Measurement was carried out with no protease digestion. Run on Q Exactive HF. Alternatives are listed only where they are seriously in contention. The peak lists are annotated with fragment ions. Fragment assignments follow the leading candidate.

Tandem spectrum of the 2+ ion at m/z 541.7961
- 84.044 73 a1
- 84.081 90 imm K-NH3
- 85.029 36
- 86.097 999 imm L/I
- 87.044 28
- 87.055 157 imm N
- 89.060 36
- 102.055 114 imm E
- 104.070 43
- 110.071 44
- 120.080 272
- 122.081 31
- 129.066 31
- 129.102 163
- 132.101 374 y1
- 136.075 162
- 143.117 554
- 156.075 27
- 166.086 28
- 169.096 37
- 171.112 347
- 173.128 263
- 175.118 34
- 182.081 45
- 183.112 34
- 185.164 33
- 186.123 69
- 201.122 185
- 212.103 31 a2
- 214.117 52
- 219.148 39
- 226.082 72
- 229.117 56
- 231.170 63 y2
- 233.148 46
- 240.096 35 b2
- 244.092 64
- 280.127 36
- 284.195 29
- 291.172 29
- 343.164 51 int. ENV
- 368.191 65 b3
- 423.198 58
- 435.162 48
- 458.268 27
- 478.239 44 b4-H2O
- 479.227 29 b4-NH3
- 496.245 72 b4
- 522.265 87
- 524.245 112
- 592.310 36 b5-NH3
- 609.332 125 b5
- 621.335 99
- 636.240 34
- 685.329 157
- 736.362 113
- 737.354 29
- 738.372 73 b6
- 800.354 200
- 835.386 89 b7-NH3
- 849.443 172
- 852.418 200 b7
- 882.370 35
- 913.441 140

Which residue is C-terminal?
That is leucine or isoleucine (L/I).

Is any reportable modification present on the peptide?
Yes. Modification entry: cyclisation to pyroglutamate on the N-terminus.

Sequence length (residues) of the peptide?
9 residues.

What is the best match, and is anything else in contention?
* (-17.03)-QQKQIENVL | 0.99

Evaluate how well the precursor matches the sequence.
theoretical_mz=541.7957; error=+0.8 ppm.

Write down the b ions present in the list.
b2, b3, b4, b5, b6 and b7.

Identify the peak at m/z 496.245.
The ion b4 accounts for m/z 496.245: the first 4 residues (QQKQ), charge 1+.